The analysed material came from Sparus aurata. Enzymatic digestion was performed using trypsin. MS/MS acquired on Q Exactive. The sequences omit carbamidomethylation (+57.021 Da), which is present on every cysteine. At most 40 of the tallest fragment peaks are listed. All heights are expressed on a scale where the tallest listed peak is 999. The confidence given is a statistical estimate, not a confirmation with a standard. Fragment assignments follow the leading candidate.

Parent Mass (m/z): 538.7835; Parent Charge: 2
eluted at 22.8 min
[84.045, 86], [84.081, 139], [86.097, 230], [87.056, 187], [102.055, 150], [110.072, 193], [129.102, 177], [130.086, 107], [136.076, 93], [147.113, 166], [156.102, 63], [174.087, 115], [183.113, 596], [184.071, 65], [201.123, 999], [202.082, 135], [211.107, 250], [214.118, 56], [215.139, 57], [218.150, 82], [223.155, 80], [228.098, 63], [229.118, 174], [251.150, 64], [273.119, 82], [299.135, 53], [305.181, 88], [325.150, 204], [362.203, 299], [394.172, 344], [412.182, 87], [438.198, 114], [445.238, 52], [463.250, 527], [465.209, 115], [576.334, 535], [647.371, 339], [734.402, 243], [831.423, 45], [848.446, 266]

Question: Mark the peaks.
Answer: 147.113 (y1+); 218.150 (y2+); 305.181 (y3+); 362.203 (y4+); 463.250 (y5+); 576.334 (y6+); 647.371 (y7+); 734.402 (y8+); 848.446 (y9+); 229.118 (b2+); 129.102 (y1-H2O+); 130.086 (y1-NH3+); 445.238 (y5-H2O+); 831.423 (y9-NH3+); 211.107 (b2-H2O+); 325.150 (b3-H2O+); 412.182 (b4-H2O+); 102.055 (a1+); 201.123 (a2+); 174.087 (int(NS-CO)); 184.071 (int(NS-H2O)); 202.082 (int(NS)); 214.118 (int(VN)); 215.139 (int(LT)); 273.119 (int(NSA)); 84.045 (E-H2O immonium); 84.081 (K-NH3 immonium); 86.097 (L/I immonium); 87.056 (N immonium)

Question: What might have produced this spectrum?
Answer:
1. EVNSALTGSAK: 0.99

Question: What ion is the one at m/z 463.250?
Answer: m/z 463.250 is due to y5+, that is, the last 5 residues (TGSAK), charge 1+.

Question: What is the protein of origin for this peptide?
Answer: E1 ubiquitin-activating enzyme (uba1, A0A671UQN0), residues 397 to 407.

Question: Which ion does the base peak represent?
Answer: m/z 201.123 = a2+; the first 2 residues (EV), charge 1+, minus CO.